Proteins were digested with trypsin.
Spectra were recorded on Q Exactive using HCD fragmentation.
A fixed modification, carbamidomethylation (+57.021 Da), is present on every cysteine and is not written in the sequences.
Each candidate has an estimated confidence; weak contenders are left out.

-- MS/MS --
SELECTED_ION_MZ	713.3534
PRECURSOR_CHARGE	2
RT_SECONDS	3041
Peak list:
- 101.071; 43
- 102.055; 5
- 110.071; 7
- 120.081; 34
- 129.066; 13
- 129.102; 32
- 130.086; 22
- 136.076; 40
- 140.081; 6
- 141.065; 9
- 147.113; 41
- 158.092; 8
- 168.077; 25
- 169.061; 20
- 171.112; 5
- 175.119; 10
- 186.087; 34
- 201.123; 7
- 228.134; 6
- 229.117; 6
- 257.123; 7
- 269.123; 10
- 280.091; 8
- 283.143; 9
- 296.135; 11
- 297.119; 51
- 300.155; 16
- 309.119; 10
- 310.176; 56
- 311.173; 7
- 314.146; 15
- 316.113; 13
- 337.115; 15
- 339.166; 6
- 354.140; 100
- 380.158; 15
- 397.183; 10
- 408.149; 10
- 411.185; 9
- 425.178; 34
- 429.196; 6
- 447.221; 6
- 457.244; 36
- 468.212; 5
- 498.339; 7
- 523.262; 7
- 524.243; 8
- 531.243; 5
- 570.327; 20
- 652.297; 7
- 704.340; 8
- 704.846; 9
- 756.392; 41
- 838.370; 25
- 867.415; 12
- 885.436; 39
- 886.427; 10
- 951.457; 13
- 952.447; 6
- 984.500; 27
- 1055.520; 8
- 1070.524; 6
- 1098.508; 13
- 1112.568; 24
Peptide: QGQGAVEGELFYK
Match confidence: 0.99
PTMs: none
Elemental formula: C64H96N16O21
Calculated mass: 1424.6936 Da
Mass error: -0.9 ppm
Backbone bonds with an ion: 9 of 12
Fragment annotation: {"y1": 147.113, "y2": 310.176, "y3": 457.244, "y4": 570.327, "y6": 756.392, "y7": 885.436, "y8": 984.500, "y10": 1112.568, "b2": 186.087, "b3": 314.146, "y1-H2O": 129.102, "y1-NH3": 130.086, "b2-H2O": 168.077, "b2-NH3": 169.061, "b3-H2O": 296.135, "b3-NH3": 297.119, "b4-NH3": 354.140, "b5-NH3": 425.178, "b6-H2O": 523.262, "b6-NH3": 524.243, "b9-H2O": 838.370, "b10-H2O": 951.457, "a1": 101.071, "a2": 158.092, "prec-NH3 2+": 704.846, "internal GA": 129.066, "internal AV": 171.112, "internal VE-CO": 201.123, "internal GAV": 228.134, "internal VE": 229.117, "internal QGA": 257.123, "internal AVE": 300.155, "internal EGE": 316.113, "internal EGEL": 429.196, "internal GELF": 447.221, "imm E": 102.055, "imm F": 120.081, "imm Y": 136.076}